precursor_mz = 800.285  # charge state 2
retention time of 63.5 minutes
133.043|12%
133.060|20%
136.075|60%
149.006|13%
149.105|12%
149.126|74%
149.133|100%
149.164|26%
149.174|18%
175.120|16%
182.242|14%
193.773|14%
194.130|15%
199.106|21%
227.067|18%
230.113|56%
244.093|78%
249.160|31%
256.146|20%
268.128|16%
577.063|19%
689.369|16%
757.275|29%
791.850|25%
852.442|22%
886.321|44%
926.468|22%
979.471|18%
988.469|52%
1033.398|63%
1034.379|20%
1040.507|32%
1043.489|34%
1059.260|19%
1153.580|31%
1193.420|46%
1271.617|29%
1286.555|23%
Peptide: DQYC[+57.0215]FEC[+57.0215]DC[+57.0215]FR
Confidence in the match: near certain, 99%
Modified residues: carbamidomethylation on C4, carbamidomethylation on C7 and carbamidomethylation on C9
Chemical formula: C66H90N18O23S3
Explained intensity: 31%
Cleavages seen: 6 of 10
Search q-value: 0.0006
Species: Homo sapiens
Annotation: 244.093: b2; 1033.398: y7; 136.075: imm. Y; 1193.420: y8; 886.321: y6; 757.275: y5; 227.067: b2-NH3; 175.120: y1; 133.043: imm. C(cam)

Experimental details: Species: Homo sapiens. RPE pellets freeze/thawed, differential centrifugation to organelle-enriched fraction; surfactant cocktail extraction, precipitation, on-pellet tryptic digestion; nano-LC (65 cm C18, 180 min) Orbitrap Fusion Lumos DDA, HCD, 240k MS1 (IonStar label-free). Conditions of this sample: material: retinal pigment epithelium, organelle-enriched fraction; clinical group: early AMD (Minnesota Grading System stage 2). Protein cleavage by trypsin. The instrument in this experiment was Orbitrap Fusion Lumos.